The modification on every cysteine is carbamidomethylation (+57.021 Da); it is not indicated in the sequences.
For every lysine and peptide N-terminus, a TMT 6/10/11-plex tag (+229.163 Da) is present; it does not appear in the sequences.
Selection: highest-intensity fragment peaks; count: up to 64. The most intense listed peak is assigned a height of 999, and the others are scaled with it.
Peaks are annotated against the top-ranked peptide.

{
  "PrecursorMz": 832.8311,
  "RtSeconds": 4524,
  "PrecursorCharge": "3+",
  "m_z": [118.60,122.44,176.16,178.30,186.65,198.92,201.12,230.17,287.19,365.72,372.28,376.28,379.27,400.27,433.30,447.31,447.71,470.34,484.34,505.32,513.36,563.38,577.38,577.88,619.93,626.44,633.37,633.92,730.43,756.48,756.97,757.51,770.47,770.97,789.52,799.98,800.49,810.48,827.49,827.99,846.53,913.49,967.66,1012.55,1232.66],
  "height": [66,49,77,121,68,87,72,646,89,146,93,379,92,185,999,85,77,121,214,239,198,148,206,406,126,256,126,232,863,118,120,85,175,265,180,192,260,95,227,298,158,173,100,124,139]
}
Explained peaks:
- 376.28: y1 +K
- 505.32: y2 +E
- 633.37: y3 +Q
- 730.43: y4 +P
- 365.72: y4++
- 287.19: b1 +G
- 400.27: b2 +I
- 379.27: b3++ +K
- 967.66: b5 +PI
- 484.34: b5++
- 577.38: b6++ +W
- 633.92: b7++ +I
- 770.47: b10++ +SGE
- 827.49: b11++ +N
- 372.28: a2
- 230.17: intact tag
- 770.97: b10++ iso1
- 827.99: b11++ iso1
Assignment: GIKPIWISGENIPQEK
P(correct): 99%
Next best: none close
PTMs: only the fixed ones
Chemical formula: C107[13C]12H193N24[15N]3O30
Calculated monoisotopic mass: 2495.4720 Da
Precursor mass error: -0.2 ppm
Backbone bonds with an ion: 12 of 15
Observed mass: 2495.471 Da

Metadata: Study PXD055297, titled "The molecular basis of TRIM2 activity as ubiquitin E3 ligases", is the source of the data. Species in the dataset: Homo sapiens and Mus musculus. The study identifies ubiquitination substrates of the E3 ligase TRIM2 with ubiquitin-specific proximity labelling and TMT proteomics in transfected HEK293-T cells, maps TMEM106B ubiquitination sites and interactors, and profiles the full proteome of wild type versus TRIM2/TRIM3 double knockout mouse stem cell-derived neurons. Sample conditions: method: TMT isobaric labelling, high pH reversed-phase fractionation, nanoLC-MS/MS DDA; fraction: fraction 7. The protease used was trypsin. The data were collected using HCD fragmentation.